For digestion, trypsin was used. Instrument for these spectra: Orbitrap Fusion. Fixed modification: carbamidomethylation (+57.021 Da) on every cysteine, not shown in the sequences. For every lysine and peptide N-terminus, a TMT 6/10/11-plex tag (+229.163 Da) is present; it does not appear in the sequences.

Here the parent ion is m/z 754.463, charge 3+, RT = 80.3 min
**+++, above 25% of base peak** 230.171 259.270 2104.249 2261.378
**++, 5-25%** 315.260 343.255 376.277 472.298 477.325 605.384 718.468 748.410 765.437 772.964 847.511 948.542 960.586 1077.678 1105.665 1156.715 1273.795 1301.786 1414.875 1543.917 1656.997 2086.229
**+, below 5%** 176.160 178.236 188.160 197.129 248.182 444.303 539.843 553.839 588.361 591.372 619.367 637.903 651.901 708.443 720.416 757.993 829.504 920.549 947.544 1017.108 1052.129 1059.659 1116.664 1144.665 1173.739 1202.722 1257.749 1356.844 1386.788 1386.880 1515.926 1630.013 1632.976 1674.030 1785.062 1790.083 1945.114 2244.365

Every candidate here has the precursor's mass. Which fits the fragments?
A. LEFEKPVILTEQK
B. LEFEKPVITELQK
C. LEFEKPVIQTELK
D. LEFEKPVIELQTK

Candidate D. b and y ions matched to peaks: 14 for A, 15 for B, 14 for C and 19 for D.

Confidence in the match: near certain
Marked peaks:
mz,ion
230.17,intact tag
315.26,a1
343.26,b1
376.28,y1
444.30,a2
472.30,b2
477.33,y2
588.36,y3-NH3
591.37,a3
605.38,y3
619.37,b3
718.47,y4
720.42,a4
748.41,b4
829.50,y5-H2O
847.51,y5
1059.66,y7
1077.68,a5
1105.67,b5
1156.72,y8
1202.72,b6
1273.80,a7
1301.79,b7
1386.88,a8
1414.88,b8
1515.93,a9
1543.92,b9
1657.00,b10
1785.06,b11
1790.08,y11
2261.38,parent